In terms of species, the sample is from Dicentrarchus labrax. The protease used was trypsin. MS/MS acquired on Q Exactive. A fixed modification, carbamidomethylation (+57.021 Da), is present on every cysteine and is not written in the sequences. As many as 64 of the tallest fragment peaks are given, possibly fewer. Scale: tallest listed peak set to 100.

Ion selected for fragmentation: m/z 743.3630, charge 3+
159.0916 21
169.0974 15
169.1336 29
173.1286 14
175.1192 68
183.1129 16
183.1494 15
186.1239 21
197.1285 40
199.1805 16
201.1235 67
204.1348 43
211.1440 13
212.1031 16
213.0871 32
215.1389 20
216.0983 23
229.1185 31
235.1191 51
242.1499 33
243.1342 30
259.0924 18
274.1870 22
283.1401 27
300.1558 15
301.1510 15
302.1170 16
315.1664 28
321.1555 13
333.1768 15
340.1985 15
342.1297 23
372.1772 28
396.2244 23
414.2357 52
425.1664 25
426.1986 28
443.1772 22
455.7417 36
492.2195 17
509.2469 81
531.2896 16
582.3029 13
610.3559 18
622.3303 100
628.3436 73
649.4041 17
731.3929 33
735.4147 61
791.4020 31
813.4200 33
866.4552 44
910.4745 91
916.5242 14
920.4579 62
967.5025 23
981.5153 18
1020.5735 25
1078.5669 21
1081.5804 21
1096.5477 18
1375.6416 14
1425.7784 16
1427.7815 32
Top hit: KCFIEEIPDETMIIGNYR
Confidence: 90%
Monoisotopic mass: 2227.0653 Da
Precursor mass error: +0.8 ppm
Share of listed intensity explained: 29%
Measured neutral mass: 2227.067 Da
Residues whose order the peaks leave open: K1-I7, P8-D9, G15-Y17
Assigned peaks: 175.1192 y1; 321.1555 y2-17; 342.1297 PDE internal; 372.1772 IEE internal; 443.1772 PDET internal; 492.2195 y4-17; 509.2469 y4; 622.3303 y5; 735.4147 y6; 866.4552 y7; 920.4579 b7; 967.5025 y8; 1096.5477 y9